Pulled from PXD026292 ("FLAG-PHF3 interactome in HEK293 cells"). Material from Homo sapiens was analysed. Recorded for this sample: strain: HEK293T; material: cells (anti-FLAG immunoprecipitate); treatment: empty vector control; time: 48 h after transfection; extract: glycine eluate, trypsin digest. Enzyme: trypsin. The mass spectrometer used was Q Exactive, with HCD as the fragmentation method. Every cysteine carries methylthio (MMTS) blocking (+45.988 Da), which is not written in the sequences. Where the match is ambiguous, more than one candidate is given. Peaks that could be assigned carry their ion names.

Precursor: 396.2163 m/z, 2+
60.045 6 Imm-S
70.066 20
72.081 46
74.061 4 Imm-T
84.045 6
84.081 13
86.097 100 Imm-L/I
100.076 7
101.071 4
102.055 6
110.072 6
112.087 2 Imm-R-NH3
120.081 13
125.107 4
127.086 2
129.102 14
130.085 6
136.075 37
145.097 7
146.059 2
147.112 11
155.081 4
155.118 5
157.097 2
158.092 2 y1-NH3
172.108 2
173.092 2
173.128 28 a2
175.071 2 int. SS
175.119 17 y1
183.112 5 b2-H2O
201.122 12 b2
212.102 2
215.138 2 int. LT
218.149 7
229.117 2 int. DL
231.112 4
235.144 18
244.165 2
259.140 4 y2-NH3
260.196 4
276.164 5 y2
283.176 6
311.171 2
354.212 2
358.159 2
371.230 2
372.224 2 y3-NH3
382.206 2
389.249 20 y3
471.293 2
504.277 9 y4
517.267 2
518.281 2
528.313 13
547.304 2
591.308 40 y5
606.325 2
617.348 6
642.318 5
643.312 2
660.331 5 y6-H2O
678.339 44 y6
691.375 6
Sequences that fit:
* LSSDLTR, 0.99
Modified residues: none | Chemical formula: C32H58N10O13 | Theoretical neutral mass: 790.4185 Da | Mass error: -0.5 ppm | Explained intensity: 50% | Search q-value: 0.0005 | Observed mass: 790.418 Da | Order not shown by the fragments: none